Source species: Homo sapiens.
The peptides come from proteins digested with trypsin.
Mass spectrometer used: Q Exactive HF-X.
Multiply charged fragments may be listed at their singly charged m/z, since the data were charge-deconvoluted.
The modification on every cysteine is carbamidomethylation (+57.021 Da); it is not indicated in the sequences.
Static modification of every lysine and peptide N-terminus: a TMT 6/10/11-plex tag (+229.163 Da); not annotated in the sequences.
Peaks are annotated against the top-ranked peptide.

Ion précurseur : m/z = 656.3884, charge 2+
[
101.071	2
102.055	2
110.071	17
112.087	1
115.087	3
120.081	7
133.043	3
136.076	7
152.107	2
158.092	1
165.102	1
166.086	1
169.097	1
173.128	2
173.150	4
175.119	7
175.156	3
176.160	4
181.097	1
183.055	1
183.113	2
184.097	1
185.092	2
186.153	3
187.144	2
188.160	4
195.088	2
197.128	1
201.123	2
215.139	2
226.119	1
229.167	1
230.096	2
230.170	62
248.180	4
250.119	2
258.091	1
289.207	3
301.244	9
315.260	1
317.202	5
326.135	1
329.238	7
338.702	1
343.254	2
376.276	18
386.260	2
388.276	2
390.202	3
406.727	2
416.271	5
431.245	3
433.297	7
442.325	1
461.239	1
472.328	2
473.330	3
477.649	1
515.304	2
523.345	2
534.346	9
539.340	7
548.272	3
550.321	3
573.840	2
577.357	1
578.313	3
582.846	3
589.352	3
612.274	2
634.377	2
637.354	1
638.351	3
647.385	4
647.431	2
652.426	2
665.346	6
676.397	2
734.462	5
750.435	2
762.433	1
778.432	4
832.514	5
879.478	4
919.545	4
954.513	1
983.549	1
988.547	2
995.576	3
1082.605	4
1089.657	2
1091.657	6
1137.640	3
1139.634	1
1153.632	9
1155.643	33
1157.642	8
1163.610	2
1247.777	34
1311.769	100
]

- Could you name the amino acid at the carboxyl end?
  K, lysine.

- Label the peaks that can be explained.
  imm F (120.081) | intact tag (230.170) | a1 (289.207) | b1 (317.202) | y1 (376.276) | y2-NH3 (416.271) | b3 (431.245) | y2 (433.297) | y3 (534.346) | a4 (550.321) | b4 (578.313) | a5 (637.354) | p-H2O^2 (647.385) | y4 (647.431) | b5 (665.346) | y5 (734.462) | a6 (750.435) | b6 (778.432) | b7 (879.478) | y8 (995.576) | p (1311.769)

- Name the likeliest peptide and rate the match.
  SGGFSITGK (99%)

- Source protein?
  G-protein coupled receptor-associated protein LMBRD2 (LMBRD2, Q68DH5), residues 135 to 143.